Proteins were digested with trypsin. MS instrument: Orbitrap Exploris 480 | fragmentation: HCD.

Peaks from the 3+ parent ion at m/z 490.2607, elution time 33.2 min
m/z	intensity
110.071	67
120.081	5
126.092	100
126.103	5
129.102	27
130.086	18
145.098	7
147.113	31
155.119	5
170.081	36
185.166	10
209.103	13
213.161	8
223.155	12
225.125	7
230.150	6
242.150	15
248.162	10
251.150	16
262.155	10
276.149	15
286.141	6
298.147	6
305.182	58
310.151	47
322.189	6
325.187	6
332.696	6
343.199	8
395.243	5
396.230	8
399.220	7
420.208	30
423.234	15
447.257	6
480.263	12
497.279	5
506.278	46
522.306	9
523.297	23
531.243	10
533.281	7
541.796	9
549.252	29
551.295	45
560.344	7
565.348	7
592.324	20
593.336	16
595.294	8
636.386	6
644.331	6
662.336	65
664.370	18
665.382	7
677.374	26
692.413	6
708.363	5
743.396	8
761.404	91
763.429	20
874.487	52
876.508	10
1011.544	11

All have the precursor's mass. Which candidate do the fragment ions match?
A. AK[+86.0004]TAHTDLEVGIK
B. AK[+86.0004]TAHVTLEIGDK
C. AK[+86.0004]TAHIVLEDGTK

C

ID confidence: 0.99
Peak assignments: 110.071 is Imm-H | 129.102 is y1-H2O | 130.086 is y1-NH3 | 147.113 is y1 | 185.166 is int. IV-CO | 209.103 is int. AH | 213.161 is int. IV | 223.155 is int. HI-CO | 230.150 is y2-H2O | 248.162 is y2 | 251.150 is int. HI | 286.141 is b2 | 298.147 is b5++ | 305.182 is y3 | 310.151 is int. TAH | 322.189 is int. AHI | 420.208 is y4 | 423.234 is int. TAHI | 497.279 is y9-H2O++ | 506.278 is y9++ | 531.243 is y5-H2O | 533.281 is y10-NH3++ | 541.796 is y10++ | 549.252 is y5 | 592.324 is y11++ | 644.331 is y6-H2O | 662.336 is y6 | 708.363 is b6 | 743.396 is y7-H2O | 761.404 is y7 | 874.487 is y8 | 1011.544 is y9